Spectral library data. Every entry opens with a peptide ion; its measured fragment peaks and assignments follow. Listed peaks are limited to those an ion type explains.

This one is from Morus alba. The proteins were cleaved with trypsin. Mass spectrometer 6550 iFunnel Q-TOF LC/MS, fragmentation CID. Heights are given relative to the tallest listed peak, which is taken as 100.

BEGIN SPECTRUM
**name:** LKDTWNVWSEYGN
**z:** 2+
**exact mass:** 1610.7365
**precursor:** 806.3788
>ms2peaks
[72.079, 30] immonium V / [87.055, 15] immonium N / [102.054, 26] immonium E /
[133.060, 100] y1 / [173.055, 60] y2-NH3 / [190.079, 29] y2 /
[242.183, 26] b2 / [336.121, 12] y3-NH3 / [353.142, 27] y3 /
[380.141, 22] int. SEY / [569.224, 41] y5 / [644.333, 27] b5 /
[755.301, 45] y6 / [758.377, 28] b6 / [797.363, 19] precursor-H2O(2+) /
[857.450, 61] b7 / [1043.523, 19] b8 / [1130.569, 17] b9 /
[1259.600, 21] b10
END SPECTRUM
Match confidence: almost certain